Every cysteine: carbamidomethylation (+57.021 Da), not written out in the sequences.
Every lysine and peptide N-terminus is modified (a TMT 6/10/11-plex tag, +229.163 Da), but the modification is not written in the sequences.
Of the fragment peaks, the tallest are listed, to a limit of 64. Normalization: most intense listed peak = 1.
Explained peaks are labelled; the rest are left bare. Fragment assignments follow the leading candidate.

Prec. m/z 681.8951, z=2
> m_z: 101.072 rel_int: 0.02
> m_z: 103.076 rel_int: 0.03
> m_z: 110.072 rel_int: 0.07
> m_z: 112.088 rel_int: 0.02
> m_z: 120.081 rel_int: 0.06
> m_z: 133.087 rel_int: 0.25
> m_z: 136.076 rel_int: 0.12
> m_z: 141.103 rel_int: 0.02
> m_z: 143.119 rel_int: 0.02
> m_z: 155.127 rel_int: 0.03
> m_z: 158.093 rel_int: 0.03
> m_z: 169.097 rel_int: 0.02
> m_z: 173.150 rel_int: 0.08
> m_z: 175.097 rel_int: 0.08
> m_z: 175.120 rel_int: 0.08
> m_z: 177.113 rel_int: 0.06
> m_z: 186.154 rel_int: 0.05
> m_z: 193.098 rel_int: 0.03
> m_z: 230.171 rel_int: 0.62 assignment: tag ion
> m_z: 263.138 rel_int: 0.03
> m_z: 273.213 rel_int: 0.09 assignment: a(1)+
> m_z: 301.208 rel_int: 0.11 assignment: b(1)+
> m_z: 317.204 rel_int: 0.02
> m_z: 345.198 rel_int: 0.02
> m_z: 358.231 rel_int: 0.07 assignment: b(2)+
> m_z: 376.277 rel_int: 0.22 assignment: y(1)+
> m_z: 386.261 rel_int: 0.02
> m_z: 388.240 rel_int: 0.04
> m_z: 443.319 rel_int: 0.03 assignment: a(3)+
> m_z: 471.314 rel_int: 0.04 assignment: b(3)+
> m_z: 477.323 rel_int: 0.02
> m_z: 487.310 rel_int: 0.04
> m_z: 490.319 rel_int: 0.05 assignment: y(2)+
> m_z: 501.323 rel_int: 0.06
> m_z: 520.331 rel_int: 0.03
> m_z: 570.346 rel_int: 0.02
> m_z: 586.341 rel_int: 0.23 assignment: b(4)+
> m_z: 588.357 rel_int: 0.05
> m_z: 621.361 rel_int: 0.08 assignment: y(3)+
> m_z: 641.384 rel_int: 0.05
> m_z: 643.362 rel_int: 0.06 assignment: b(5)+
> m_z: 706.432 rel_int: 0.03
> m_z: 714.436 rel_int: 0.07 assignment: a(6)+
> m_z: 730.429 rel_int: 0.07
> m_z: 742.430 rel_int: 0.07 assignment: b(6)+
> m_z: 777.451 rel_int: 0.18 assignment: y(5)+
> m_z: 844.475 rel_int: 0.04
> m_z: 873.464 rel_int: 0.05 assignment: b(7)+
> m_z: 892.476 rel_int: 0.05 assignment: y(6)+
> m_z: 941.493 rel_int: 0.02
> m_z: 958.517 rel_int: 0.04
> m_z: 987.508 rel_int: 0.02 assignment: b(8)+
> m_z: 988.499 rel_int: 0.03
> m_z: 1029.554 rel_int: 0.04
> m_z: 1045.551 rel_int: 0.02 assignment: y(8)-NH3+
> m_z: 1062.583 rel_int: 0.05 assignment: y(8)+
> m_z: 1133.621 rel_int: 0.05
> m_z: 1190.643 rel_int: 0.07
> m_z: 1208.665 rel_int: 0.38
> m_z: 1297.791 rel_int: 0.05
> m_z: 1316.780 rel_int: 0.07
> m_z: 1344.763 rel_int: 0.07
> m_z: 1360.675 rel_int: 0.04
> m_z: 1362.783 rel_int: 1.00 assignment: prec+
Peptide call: AGLDGVMNK (0.99)
Chemical formula: C53[13C]8H105N13[15N]2O17S | Monoisotopic mass: 1361.7743 Da | Precursor mass error: +1.0 ppm | Matched intensity: 56% | Bonds covered: 8 of 8 | Species: Cupriavidus necator | Observed mass: 1361.776 Da | Cleavage: one end was not made by the enzyme | Order not fixed by the main ion series: none

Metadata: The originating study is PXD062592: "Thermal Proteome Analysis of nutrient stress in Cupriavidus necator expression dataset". This sample is of Cupriavidus necator H16 origin. Enzymatic digestion was performed using trypsin. The data come from Q Exactive. Note that fragments of known charge are reported as if singly charged.